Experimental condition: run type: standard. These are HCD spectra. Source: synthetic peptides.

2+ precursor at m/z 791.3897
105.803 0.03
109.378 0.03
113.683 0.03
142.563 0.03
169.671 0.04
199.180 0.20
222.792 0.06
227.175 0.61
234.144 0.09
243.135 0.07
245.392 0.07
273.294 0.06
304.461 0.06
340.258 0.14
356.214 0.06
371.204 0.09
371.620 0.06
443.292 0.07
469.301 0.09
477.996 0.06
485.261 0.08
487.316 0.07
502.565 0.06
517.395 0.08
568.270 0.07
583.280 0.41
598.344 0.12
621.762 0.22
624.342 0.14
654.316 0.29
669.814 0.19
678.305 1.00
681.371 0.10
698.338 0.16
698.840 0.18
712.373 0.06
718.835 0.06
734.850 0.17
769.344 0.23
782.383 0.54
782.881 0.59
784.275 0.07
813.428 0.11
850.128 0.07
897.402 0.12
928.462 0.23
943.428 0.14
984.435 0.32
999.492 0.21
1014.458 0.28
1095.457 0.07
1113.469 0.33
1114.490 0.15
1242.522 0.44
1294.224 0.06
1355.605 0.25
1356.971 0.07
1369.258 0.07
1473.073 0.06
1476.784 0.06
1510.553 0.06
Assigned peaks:
a2: 199.18
b2: 227.18
y2: 234.14
int. IE: 243.14
b3: 340.26
int. LIE: 356.21
y3: 371.20
b4: 469.30
int. LIEE: 485.26
y5: 583.28
b5: 598.34
y11++: 621.76
y6: 654.32
y12++: 678.31
y13++: 734.85
y7: 769.34
precursor-H2O++: 782.38
precursor-NH3++: 782.88
b7: 813.43
y8: 897.40
b8: 928.46
y9: 984.44
b9: 999.49
y10-H2O: 1095.46
y10: 1113.47
y11: 1242.52
y12: 1355.61
Peptide matches:
1. ILIEESQDAPDHSK (confident)
Mods: none
Molecular formula: C67H108N18O26
Theoretical neutral mass: 1580.7682 Da
Precursor mass error: -2.1 ppm
Matched intensity: 71%
Bond coverage: 11 of 13
Neutral mass: 1580.765 Da
Order not fixed by the main ion series: P10-D11, S13-K14